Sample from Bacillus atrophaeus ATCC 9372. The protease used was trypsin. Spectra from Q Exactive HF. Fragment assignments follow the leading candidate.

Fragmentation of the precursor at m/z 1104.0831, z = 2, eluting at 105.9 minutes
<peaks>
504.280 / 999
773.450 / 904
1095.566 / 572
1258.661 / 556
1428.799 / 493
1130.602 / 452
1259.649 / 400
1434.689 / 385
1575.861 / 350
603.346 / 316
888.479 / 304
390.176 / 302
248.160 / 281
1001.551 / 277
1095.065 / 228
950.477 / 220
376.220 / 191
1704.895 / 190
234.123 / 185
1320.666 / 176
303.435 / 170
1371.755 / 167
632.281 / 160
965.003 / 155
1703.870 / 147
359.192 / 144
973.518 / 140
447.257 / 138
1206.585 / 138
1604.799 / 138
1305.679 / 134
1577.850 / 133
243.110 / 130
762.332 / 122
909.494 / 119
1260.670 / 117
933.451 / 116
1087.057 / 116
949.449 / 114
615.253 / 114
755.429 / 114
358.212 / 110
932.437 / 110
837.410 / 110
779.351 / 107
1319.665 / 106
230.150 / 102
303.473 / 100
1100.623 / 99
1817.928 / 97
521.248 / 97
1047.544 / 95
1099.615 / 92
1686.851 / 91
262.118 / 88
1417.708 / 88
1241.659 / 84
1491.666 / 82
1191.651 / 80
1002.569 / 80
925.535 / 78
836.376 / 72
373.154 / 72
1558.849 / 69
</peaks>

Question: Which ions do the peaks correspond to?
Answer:
m/z 248.16: y2 +TK
m/z 376.22: y3 +Q
m/z 447.26: y4 +A
m/z 504.28: y5 +G
m/z 603.35: y6 +V
m/z 773.45: y8 +GL
m/z 888.48: y9 +D
m/z 1001.55: y10 +I
m/z 1130.60: y11 +E
m/z 1428.80: y14 +GLK
m/z 1575.86: y15 +F
m/z 909.49: y17²⁺ +NQ
m/z 973.52: y18²⁺ +Q
m/z 262.12: b2 +NF
m/z 390.18: b3 +Q
m/z 632.28: b5 +NQ
m/z 779.35: b6 +F
m/z 836.38: b7 +G
m/z 949.45: b8 +L
m/z 1206.59: b10 +KE
m/z 1319.67: b11 +I
m/z 1434.69: b12 +D
m/z 1604.80: b14 +GL
m/z 1703.87: b15 +V
m/z 230.15: y2-H2O
m/z 358.21: y3-H2O
m/z 359.19: y3-NH3
m/z 755.43: y8-H2O
m/z 1241.66: y12-NH3
m/z 1558.85: y15-NH3
m/z 965.00: y18-NH3²⁺
m/z 373.15: b3-NH3
m/z 615.25: b5-NH3
m/z 762.33: b6-NH3
m/z 932.44: b8-NH3
m/z 1686.85: b15-NH3
m/z 234.12: a2
m/z 1095.07: precursor-H2O²⁺
m/z 1095.57: precursor-NH3²⁺
m/z 243.11: internal-QN

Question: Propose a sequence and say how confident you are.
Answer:
#1 NFQNQFGLKEIDGLVGAQTK - highly likely, 90%

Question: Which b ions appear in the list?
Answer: b2, b3, b5, b6, b7, b8, b10, b11, b12, b14 and b15.

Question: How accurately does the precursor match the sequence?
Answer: Calculation gives m/z 1104.0764, hence an error of +6.1 ppm.

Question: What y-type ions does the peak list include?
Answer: y2, y3, y4, y5, y6, y8, y9, y10, y11, y14, y15, y17 and y18.